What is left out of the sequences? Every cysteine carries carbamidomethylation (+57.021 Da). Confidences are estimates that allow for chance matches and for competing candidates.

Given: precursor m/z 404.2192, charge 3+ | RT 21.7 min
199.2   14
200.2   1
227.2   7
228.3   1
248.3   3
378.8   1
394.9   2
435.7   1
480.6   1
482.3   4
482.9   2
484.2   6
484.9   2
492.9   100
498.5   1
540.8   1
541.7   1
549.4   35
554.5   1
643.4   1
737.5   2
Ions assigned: 248.3 (y2 +TK) | 643.4 (y5 +HEE) | 492.9 (y8(2+) +NNI) | 549.4 (y9(2+) +L) | 227.2 (b2 +LL) | 482.3 (b8(2+)) | 199.2 (a2)
Sequences that fit:
  LLNNIHEETK (prob. 0.99)
PTMs: none
Molecular formula: C52H87N15O18
Monoisotopic mass: 1209.6354 Da
Matched intensity: 87%
Bonds covered: 4 of 9
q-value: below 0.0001
Neutral mass: 1209.636 Da
Order not fixed by the main ion series: N3-I5, H6-E8, T9-K10

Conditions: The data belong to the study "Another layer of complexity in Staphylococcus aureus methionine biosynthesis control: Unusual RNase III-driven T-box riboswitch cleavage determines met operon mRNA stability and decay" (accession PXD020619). Sampled organism(s): Staphylococcus aureus subsp. aureus str. Newman. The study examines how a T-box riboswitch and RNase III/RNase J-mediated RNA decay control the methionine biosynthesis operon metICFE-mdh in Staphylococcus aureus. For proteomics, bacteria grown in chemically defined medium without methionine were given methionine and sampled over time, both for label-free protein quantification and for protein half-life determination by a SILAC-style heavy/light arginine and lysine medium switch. Experimental condition: strain: Newman; material: cells; medium: chemically defined medium without methionine; treatment: methionine addition after methionine deprivation; dose: 10 mM methionine; time: 240 min after methionine addition; method: Orbitrap Elite, label-free. Protease for the digest: trypsin. Fragmentation method: CID. Low-resolution MS/MS; allow 0.5 m/z on fragment masses.